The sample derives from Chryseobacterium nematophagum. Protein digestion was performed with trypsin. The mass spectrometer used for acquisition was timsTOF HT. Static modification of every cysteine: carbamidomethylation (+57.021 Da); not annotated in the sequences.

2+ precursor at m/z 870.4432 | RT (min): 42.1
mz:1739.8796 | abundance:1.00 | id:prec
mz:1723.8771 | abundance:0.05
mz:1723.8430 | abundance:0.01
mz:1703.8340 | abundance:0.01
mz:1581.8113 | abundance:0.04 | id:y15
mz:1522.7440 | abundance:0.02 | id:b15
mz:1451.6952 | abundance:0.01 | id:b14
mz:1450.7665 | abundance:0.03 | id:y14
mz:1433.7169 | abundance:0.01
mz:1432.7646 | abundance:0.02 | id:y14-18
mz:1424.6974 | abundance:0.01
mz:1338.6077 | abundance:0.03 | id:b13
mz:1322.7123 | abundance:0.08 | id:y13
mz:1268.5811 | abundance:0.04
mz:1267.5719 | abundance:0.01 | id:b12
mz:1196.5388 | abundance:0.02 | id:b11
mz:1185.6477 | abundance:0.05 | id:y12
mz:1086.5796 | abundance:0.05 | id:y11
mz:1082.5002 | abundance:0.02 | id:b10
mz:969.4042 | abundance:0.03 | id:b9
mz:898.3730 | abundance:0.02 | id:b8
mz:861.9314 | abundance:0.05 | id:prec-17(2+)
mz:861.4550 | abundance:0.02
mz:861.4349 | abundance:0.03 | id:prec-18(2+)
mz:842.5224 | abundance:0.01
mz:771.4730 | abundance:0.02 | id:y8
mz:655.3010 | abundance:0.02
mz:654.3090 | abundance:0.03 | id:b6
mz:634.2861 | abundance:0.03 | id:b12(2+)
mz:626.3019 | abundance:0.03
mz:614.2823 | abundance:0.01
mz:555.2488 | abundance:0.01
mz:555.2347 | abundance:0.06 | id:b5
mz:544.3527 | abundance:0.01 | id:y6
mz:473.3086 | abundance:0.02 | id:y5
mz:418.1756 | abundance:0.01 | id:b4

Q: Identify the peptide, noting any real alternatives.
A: GTMQHVDEAINAALAAK
Posterior probability: 0.99
Other possibilities: none

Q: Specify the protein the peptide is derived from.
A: L-glutamate gamma-semialdehyde dehydrogenase (pruA, A0A3M7TFQ5), residues 76 to 92.

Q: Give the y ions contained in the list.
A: y5, y6, y8, y11, y12, y13, y14 and y15.

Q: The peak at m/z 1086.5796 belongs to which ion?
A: m/z 1086.5796 is due to y11, that is, the last 11 residues (DEAINAALAAK), charge 1+.

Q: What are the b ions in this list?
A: b4, b5, b6, b8, b9, b10, b11, b12, b13, b14 and b15.